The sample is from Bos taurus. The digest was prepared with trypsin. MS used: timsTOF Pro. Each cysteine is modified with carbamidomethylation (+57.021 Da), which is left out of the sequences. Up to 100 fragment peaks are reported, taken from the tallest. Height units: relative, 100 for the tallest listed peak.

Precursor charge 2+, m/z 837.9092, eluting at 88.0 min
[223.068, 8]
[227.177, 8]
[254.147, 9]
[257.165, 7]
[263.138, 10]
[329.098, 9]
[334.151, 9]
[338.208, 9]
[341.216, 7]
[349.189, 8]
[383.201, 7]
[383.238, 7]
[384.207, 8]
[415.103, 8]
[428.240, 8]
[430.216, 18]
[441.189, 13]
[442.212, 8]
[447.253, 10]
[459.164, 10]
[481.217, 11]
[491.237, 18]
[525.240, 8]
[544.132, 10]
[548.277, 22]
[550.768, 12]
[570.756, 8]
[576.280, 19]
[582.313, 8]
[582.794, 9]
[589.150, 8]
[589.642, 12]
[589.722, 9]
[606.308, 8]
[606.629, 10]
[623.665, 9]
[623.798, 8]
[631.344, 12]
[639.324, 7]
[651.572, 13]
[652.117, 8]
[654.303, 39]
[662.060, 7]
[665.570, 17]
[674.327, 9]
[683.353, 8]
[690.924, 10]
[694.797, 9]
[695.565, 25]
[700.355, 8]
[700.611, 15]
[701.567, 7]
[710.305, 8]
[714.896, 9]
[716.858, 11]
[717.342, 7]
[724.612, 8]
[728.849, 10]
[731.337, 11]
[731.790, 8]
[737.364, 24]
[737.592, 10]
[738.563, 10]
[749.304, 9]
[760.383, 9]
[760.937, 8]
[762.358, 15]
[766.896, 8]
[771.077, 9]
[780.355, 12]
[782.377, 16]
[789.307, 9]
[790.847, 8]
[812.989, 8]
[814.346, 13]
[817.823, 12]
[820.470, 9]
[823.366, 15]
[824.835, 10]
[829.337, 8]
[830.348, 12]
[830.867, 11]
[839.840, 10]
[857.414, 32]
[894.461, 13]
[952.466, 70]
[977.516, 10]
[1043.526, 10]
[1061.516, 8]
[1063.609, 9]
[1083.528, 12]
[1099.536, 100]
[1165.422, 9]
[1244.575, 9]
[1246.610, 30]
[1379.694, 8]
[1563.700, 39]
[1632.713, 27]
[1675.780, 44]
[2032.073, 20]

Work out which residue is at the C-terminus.
Lysine, K.

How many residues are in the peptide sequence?
13 residues in total.

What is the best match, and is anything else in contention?
EIWFFGLQYQDTK
Chance of being right: 99%

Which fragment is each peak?
y4 at 491.237 | y5 at 654.303 | y6 at 782.377 | y8 at 952.466 | y9 at 1099.536 | y10 at 1246.610 | y10^2+ at 623.798 | y11^2+ at 716.858 | b4 at 576.280 | b6 at 780.355 | b6-H2O at 762.358

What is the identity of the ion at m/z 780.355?
The signal at m/z 780.355 corresponds to b6, namely the first 6 residues (EIWFFG), charge 1+.

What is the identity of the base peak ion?
The peak at m/z 1099.536 belongs to y9, i.e. the last 9 residues (FGLQYQDTK), charge 1+.

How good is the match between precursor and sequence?
Calculated m/z 837.9118 implies an error of -3.0 ppm.